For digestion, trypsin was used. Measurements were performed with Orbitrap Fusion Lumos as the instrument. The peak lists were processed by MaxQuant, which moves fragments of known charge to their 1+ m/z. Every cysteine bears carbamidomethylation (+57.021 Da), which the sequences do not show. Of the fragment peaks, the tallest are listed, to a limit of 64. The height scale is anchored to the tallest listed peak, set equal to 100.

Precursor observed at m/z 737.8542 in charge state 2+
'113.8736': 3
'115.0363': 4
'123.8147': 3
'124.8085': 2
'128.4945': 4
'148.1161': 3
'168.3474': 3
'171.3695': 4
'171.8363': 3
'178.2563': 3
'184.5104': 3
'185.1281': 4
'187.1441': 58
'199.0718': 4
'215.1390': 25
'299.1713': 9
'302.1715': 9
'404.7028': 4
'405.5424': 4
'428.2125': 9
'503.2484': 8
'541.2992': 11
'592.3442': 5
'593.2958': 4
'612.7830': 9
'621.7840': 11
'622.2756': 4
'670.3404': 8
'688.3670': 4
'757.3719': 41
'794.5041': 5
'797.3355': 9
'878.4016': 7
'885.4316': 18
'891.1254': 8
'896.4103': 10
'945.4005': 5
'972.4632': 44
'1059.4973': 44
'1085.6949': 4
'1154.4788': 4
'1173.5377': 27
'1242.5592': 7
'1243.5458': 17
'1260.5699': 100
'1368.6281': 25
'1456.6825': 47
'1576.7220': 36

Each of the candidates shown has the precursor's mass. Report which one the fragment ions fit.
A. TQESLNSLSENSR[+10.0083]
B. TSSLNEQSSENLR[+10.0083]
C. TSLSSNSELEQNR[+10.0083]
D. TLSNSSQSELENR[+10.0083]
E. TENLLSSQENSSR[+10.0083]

It is D, TLSNSSQSELENR[+10.0083]. Matched b and y ions by option: 1 for A, 4 for B, 5 for C, 14 for D and 1 for E.

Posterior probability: 99%
Labelled peaks:
  185.1281 y1+
  187.1441 a2+
  215.1390 b2+
  299.1713 y2+
  302.1715 b3+
  428.2125 y3+
  503.2484 b5+
  541.2992 y4+
  621.7840 y11-H2O++
  622.2756 y11-NH3++
  670.3404 y5+
  757.3719 y6+
  885.4316 y7+
  972.4632 y8+
  1059.4973 y9+
  1173.5377 y10+
  1242.5592 y11-H2O+
  1243.5458 y11-NH3+
  1260.5699 y11+